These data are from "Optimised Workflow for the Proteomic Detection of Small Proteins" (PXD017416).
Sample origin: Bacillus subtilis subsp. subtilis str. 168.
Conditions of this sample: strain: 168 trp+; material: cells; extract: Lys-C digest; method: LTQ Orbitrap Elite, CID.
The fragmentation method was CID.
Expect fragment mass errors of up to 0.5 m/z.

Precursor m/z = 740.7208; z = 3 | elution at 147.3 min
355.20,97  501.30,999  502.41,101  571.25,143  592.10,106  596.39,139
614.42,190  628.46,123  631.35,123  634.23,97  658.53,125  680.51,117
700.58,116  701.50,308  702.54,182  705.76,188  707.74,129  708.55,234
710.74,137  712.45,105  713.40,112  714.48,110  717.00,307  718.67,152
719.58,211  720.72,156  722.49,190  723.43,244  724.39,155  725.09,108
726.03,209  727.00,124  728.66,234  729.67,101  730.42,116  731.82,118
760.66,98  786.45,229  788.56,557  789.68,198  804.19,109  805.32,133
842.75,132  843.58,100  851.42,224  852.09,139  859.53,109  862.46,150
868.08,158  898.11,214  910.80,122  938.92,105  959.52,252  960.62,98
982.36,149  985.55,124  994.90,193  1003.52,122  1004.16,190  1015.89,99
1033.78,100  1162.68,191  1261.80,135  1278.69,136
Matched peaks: 501.30 y5 | 788.56 y8 | 701.50 y7 | 717.00 b13^2+ | 959.52 y9 | 789.68 y8 isotope | 1162.68 b11 | 614.42 y6 | 702.54 y7 isotope | 596.39 y6-H2O | 1261.80 b12 | 631.35 b12^2+ | 1003.52 y19^2+ | 910.80 y17^2+ | 804.19 b15^2+ | 502.41 y5 isotope | 760.66 b14^2+ | 960.62 y9 isotope
Shortlist:
1) TLGEAVSFVEEVK(carb)SSIPAADK: 0.90
Mods: carbamylation on K13 | Molecular formula: C97H158N24O35 | Precursor mass error: +3.8 ppm | Matched intensity: 39% | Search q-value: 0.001 | Protein: Triosephosphate isomerase (tpiA, P27876) | Position in protein: 15-35 | Protein's organism: Bacillus subtilis | Neutral mass: 2219.141 Da | Residues whose order the peaks leave open: T1-L2, G3-E4, A5-E11, P17-K21